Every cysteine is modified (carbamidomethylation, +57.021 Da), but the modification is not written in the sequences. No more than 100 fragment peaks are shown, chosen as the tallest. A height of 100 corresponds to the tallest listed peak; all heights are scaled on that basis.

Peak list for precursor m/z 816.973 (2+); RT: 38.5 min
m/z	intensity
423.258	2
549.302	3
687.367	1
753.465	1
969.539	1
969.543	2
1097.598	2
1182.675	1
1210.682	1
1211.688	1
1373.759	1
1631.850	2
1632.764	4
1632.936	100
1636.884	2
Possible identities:
#1 VLRPSSITDQIYIK, 0.90
PTMs: none | Calculated mass: 1631.9247 Da | Cleavages seen: 4 of 13 | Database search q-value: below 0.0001 | Precursor neutral mass: 1631.931 Da | Order taken from the database: V1-I7, T8-D9, Y12-K14
Peaks accounted for:
423.258 → y3
549.302 → b10^2+
753.465 → b7
969.539 → b9
1097.598 → b10
1210.682 → b11
1211.688 → b11 iso1
1632.936 → precursor

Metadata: The sample was prepared from Chryseobacterium nematophagum. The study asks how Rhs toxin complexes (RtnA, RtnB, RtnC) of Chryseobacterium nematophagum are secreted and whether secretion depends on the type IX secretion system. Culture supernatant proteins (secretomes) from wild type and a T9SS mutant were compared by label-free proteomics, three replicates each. Sample details: material: culture supernatant (secreted proteins); genotype: wild type; time: overnight culture; extract: TCA precipitation. Cleaved with trypsin. Instrument used: timsTOF HT.